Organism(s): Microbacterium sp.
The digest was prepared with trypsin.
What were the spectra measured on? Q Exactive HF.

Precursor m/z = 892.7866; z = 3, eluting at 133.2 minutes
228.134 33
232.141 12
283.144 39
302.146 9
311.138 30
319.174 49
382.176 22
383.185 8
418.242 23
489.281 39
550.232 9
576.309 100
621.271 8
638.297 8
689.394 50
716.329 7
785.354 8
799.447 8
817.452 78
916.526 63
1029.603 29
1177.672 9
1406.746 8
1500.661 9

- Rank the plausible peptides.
  YFAANAFGNTTLNDFLVQLSAVSGR
Conf.: 0.99
Alternatives: none

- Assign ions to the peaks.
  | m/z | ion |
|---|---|
| 576.309 | y(6) |
| 817.452 | y(8) |
| 916.526 | y(9) |
| 689.394 | y(7) |
| 319.174 | y(3) |
| 489.281 | y(5) |
| 283.144 | a(2) |
| 228.134 | internal LN |
| 311.138 | b(2) |
| 1029.603 | y(10) |
| 418.242 | y(4) |
| 382.176 | b(3) |
| 232.141 | y(2) |
| 302.146 | y(3)-NH3 |
| 1500.661 | b(14) |
| 550.232 | b(5)-NH3 |
| 621.271 | b(6)-NH3 |
| 638.297 | b(6) |
| 799.447 | y(8)-H2O |
| 785.354 | b(7) |

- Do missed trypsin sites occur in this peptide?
  Count: 0.

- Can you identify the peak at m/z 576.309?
  The peak at m/z 576.309 is assigned to y(6), which represents the last 6 residues (SAVSGR), charge 1+.

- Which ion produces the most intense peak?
  The ion y(6) gives the peak at m/z 576.309; it corresponds to the last 6 residues (SAVSGR), charge 1+.

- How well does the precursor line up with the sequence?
  The error is +1.3 ppm relative to the theoretical m/z of 892.7854.